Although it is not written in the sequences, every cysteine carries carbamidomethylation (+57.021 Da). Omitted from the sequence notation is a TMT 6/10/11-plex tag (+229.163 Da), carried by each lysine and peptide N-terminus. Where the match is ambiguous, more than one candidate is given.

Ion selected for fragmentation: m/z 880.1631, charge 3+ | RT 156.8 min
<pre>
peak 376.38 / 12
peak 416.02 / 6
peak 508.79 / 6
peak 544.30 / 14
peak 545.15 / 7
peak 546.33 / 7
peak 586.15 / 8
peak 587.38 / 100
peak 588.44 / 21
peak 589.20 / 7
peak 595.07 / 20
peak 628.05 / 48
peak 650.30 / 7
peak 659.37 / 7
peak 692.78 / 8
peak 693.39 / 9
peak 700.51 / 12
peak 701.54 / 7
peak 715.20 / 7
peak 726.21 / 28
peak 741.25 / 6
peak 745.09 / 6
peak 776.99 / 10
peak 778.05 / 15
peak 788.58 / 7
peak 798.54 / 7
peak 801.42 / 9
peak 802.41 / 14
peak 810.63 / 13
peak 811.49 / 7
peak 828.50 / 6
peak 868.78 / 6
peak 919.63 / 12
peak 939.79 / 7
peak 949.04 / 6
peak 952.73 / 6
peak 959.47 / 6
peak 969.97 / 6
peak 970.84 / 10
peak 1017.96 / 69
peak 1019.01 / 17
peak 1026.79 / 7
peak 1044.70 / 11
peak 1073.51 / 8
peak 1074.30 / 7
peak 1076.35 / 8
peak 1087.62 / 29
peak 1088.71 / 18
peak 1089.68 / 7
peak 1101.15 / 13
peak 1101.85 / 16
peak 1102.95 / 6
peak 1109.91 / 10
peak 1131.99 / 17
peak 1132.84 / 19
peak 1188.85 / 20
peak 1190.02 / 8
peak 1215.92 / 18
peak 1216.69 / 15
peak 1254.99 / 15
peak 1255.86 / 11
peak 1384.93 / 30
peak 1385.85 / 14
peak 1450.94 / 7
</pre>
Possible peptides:
1) AGDEILMGATPVPIGWTIPNK: 0.99
Modifications: only the fixed ones
Elemental formula: C115[13C]8H198N26[15N]2O33S
Monoisotopic mass: 2637.4606 Da
Precursor mass error: +2.6 ppm
Explained intensity: 61%
Cleavages seen: 10 of 20
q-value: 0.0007
Precursor neutral mass: 2637.467 Da
Residues whose order the peaks leave open: A1-L6, G8-A9, P11-V12, P13-I14, G15-W16, P19-N20
Ions assigned:
376.38 → y1
586.15 → b10-H2O²⁺
587.38 → y3
588.44 → y3+i
595.07 → b10²⁺
628.05 → y9²⁺
692.78 → b12²⁺
700.51 → y4
701.54 → y4+i
726.21 → y11²⁺
801.42 → y5
810.63 → b6-H2O
811.49 → b6-H2O+i
828.50 → b6
919.63 → b16²⁺
959.47 → b7
1017.96 → b18-H2O²⁺
1044.70 → y7
1087.62 → b9
1088.71 → b9+i
1188.85 → b10
1190.02 → b10+i
1254.99 → y9
1255.86 → y9+i
1384.93 → b12
1385.85 → b12+i
1450.94 → y11

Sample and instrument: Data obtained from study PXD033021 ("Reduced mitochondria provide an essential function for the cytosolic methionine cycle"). Sample from Paratrimastix pyriformis. Protease: trypsin. Data were collected with CID fragmentation on Orbitrap Fusion. Fragment masses are of low resolution, good to about 0.5 m/z.